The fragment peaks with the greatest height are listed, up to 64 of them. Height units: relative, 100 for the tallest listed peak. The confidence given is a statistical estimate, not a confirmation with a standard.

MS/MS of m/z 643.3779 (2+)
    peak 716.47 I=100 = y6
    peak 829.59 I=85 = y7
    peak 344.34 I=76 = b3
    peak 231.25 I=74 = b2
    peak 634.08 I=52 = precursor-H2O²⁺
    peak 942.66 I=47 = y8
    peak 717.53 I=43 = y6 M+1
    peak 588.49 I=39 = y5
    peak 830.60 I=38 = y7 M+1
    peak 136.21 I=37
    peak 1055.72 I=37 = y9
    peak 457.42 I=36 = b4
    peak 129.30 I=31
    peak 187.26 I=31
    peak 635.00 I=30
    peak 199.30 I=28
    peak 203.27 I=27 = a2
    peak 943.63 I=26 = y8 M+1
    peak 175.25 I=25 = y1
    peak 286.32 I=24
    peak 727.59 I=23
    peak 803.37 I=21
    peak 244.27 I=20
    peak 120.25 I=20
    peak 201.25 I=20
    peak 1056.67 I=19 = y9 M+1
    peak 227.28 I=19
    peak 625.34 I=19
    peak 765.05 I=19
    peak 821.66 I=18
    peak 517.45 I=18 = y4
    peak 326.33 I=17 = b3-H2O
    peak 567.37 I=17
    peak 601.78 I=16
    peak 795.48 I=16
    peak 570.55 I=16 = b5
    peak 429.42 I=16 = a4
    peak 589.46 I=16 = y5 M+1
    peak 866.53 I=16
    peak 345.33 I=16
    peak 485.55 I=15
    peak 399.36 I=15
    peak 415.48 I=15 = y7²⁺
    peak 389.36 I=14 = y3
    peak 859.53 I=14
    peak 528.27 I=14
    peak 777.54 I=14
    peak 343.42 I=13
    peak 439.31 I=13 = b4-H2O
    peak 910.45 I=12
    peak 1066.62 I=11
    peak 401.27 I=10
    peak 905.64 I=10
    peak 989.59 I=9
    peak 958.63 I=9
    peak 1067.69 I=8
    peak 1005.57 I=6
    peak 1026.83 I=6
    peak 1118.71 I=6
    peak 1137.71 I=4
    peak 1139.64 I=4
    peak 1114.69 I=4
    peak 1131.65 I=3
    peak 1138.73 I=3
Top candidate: TELLIQAQLTR
Estimated probability: 0.99
Modified residues: none
Chemical formula: C56H100N16O18
Error: +0.9 ppm
Intensity explained: 57%
Bond coverage: 8 of 10
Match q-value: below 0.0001
Neutral mass: 1284.741 Da
Order not shown by the fragments: T1-E2, L9-T10

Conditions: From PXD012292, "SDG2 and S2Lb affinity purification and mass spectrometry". The sample was prepared from Arabidopsis thaliana. The sample: material: seedlings; time: 10 days old. Proteins were digested with trypsin. Instrument: Orbitrap Fusion. Expect fragment mass errors of up to 0.5 m/z.